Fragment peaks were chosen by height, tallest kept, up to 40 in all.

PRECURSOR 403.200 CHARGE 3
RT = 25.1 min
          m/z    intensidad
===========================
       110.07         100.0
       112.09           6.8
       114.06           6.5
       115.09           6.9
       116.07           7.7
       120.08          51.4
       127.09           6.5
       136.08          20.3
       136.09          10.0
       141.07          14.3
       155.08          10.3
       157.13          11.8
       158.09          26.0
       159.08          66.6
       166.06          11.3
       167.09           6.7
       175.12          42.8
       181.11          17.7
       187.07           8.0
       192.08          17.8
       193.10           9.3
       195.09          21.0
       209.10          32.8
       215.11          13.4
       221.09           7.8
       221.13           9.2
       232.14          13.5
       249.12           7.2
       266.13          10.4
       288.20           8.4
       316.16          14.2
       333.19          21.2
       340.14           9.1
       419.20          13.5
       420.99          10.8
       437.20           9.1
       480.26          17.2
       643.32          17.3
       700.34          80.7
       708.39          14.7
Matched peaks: y1 175.12, y2 232.14, y3 333.19, y4 480.26, y5 643.32, y6 700.34, y7++ 419.20, b2 187.07, y1-NH3 158.09, y2-NH3 215.11, y3-NH3 316.16, a2 159.08, internal HG-CO 167.09, internal AH-CO 181.11, internal GY-CO 193.10, internal HG 195.09, internal AH 209.10, internal GY 221.09, internal FT-CO 221.13, internal FT 249.12, internal AHG 266.13, H immonium 110.07, R-NH3 immonium 112.09, F immonium 120.08, Y immonium 136.08
Proposed peptides:
1) DAIAHGYFTGR (almost certain)
Modifications: none | Chemical formula: C54H78N16O16 | Theoretical neutral mass: 1206.5782 Da | Intensity explained: 80% | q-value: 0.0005 | Residues whose order the peaks leave open: D1-A2, I3-A4

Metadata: The sample derives from Scylla paramamosain. Gill proteins extracted with 8 M urea and sonication, cleaned up, separated by SDS-PAGE in five fractions, in-gel trypsin digestion, fractions pooled; C18 nanoLC with 194 min gradient on Orbitrap Fusion Lumos, DDA HCD; MaxQuant LFQ. Proteolysis was carried out with trypsin. Spectra were acquired by HCD fragmentation; the instrument was Orbitrap Fusion Lumos.